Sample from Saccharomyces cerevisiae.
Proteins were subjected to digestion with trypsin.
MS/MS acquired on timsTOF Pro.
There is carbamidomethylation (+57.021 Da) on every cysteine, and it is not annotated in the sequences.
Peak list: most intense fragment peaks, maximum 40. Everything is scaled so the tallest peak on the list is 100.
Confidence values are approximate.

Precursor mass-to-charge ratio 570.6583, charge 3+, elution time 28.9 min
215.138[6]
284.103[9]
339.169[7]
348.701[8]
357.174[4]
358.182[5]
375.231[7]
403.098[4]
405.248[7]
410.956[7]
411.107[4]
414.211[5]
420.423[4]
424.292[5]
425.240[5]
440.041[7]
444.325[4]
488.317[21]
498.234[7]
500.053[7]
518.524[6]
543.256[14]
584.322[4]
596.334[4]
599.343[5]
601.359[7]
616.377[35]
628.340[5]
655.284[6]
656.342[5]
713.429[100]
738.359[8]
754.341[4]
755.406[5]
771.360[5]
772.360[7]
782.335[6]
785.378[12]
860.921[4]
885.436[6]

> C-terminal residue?
R, arginine.

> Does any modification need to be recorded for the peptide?
No modifications to list.

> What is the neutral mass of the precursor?
Take the m/z, subtract 1.00728, multiply what remains by 3, and you get 1708.953 Da.

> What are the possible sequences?
- IENWLEVLPQLISR - confident, 99%

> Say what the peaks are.
215.138 [a2]; 339.169 [b3-H2O]; 348.701 [y6-NH3++]; 357.174 [b3]; 375.231 [y3]; 405.248 [y7-NH3++]; 414.211 [int(NWL)]; 488.317 [y4]; 543.256 [b4]; 599.343 [y5-NH3]; 616.377 [y5]; 628.340 [a5]; 656.342 [b5]; 713.429 [y6]; 785.378 [b6]

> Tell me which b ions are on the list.
b3, b4, b5 and b6.